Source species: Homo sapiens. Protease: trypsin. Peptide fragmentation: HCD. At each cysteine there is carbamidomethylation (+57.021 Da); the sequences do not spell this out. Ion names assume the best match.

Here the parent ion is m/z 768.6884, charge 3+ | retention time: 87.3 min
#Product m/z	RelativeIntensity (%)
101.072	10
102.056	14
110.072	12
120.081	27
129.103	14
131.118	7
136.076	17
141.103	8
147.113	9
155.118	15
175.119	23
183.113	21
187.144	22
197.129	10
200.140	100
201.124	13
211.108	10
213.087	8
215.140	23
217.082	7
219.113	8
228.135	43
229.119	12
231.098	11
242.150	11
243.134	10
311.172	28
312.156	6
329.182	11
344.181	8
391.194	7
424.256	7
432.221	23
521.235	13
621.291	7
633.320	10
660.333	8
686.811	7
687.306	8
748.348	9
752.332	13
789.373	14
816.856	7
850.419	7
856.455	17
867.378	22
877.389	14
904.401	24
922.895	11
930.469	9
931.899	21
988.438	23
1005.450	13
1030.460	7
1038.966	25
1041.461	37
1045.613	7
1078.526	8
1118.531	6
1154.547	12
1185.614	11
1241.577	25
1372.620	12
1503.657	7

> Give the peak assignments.
imm(Q) (101.072); imm(E) (102.056); imm(H) (110.072); y1 (175.119); internal SL-H2O (183.113); internal LT-CO (187.144); internal LT-H2O (197.129); a2 (200.140); internal SL (201.124); b2-NH3 (211.108); internal ET-H2O (213.087); internal LT (215.140); b2 (228.135); internal LD (229.119); internal ET (231.098); internal LE (243.134); b3-H2O (311.172); b3-NH3 (312.156); b3 (329.182); internal TLE (344.181); b4-H2O (424.256); y3 (432.221); y8(2+) (521.235); y10(2+) (621.291); y5 (660.333); y11(2+) (686.811); y11(2+) 13C (687.306); y12(2+) (752.332); y6 (789.373); y13(2+) (816.856); y14(2+) (867.378); y7 (904.401); y15-H2O(2+) (922.895); y15(2+) (931.899); y16(2+) (988.438); y17-NH3(2+) (1030.460); y17(2+) (1038.966); y8 (1041.461); y9 (1154.547); y10 (1241.577); y11 (1372.620); y12 (1503.657)

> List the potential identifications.
NLTLETEMMSLHDELDQER (confidence 0.99)

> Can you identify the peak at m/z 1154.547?
For m/z 1154.547, the assignment is y9: the last 9 residues (LHDELDQER), charge 1+.

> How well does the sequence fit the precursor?
Expected m/z 768.6876; deviation +1.0 ppm.

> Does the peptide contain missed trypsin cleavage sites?
None.